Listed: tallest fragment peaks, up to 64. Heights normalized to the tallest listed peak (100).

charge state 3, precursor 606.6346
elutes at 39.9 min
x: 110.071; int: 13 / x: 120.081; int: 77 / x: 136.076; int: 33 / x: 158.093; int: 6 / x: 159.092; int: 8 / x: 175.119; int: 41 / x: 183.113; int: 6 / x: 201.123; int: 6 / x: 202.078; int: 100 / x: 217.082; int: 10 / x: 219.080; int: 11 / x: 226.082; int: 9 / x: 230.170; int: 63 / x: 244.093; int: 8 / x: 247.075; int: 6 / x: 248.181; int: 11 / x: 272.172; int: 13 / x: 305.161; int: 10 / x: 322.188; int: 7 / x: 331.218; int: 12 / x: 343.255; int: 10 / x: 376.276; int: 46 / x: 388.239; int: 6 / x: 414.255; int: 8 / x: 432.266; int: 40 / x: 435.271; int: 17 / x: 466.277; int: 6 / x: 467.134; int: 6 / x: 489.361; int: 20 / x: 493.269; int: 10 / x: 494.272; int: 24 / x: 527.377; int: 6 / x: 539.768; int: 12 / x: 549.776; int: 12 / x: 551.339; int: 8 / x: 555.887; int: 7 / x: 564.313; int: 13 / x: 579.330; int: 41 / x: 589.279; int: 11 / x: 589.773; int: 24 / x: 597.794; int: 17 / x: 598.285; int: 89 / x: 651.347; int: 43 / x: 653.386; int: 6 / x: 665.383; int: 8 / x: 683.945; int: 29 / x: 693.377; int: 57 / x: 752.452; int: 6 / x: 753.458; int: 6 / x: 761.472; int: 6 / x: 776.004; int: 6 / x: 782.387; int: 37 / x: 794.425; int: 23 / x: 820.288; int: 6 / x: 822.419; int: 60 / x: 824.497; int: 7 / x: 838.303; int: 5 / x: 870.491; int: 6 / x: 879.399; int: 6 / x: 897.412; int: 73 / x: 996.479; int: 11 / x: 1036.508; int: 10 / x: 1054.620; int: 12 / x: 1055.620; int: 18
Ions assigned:
- 175.119: y1 +R
- 322.188: y2 +F
- 435.271: y3 +I
- 564.313: y4 +E
- 651.347: y5 +S
- 782.387: y6 +M
- 897.412: y7 +D
- 996.479: y8 +V
- 331.218: b1 +(tmt)-T
- 432.266: b2 +T
- 579.330: b3 +F
- 693.377: b4 +N
- 822.419: b5 +E
- 1036.508: b7 +VD
- 158.093: y1-NH3
- 305.161: y2-NH3
- 879.399: y7-H2O
- 414.255: b2-H2O
- 551.339: a3
- 665.383: a4
- 794.425: a5
- 217.082: SE internal
- 219.080: MS internal
- 226.082: NE-H2O internal
- 244.093: NE internal
- 247.075: DM internal
- 120.081: imm. F
- 230.170: tag ion
Leading candidate: (tmt)-TTFNEVDMSEIFR
Confidence: 99%
Modified residues: a TMT 6/10/11-plex tag on the N-terminus
Theoretical neutral mass: 1816.8868 Da
Precursor error: -2.7 ppm
Backbone bonds with an ion: 12 of 12
Observed mass: 1816.882 Da
Termini: one end was not made by the enzyme

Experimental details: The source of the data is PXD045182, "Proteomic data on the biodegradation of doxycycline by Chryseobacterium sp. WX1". The sample material stems from Chryseobacterium sp. P567. Experimental condition: strain: WX1; material: cells; time: 24 h; medium: doxycycline degradation medium. Enzymatic digestion was performed using trypsin. Note that the data were acquired on Orbitrap Exploris 480 with HCD fragmentation.